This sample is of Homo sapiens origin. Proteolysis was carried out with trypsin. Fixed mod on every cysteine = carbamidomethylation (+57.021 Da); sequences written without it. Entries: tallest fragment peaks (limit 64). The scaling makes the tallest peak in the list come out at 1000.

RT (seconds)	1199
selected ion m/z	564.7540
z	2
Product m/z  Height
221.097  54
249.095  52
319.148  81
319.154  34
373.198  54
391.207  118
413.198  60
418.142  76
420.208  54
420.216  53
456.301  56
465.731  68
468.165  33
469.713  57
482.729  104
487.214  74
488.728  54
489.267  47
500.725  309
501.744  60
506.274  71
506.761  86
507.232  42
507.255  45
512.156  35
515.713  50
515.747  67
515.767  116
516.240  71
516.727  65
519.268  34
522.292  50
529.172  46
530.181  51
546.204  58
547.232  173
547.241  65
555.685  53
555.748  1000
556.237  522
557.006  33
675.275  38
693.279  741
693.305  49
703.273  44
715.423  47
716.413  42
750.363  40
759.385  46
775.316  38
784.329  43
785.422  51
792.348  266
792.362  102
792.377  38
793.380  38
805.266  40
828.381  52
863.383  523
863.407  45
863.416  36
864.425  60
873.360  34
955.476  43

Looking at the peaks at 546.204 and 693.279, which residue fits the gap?
Here the gap is 147.075, a match for phenylalanine (F) with its residue mass of 147.068.

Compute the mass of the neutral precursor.
Using (m/z − 1.00728) × 2, the mass is 1127.493 Da.

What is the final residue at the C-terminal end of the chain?
R, arginine.

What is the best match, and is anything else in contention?
QHAVFQY[Phospho]R
Confidence: confident

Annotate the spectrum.
| m/z | ion |
|---|---|
| 555.75 | prec-H2O^2+ |
| 693.28 | y_4 |
| 863.38 | y_6 |
| 556.24 | prec-NH3^2+ |
| 500.73 | y_7^2+ |
| 792.35 | y_5 |
| 515.77 | prec-H3PO4^2+ |
| 418.14 | y_2 |
| 546.20 | y_3 |
| 249.10 | b_2-NH3 |
| 775.32 | y_5-NH3 |
| 319.15 | b_3-H2O |

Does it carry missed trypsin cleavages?
None.

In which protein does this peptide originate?
Smad nuclear-interacting protein 1 (SNIP1, Q8TAD8), residues 302 to 309.

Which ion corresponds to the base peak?
m/z 555.748 is due to prec-H2O^2+, that is, the whole peptide after loss of water.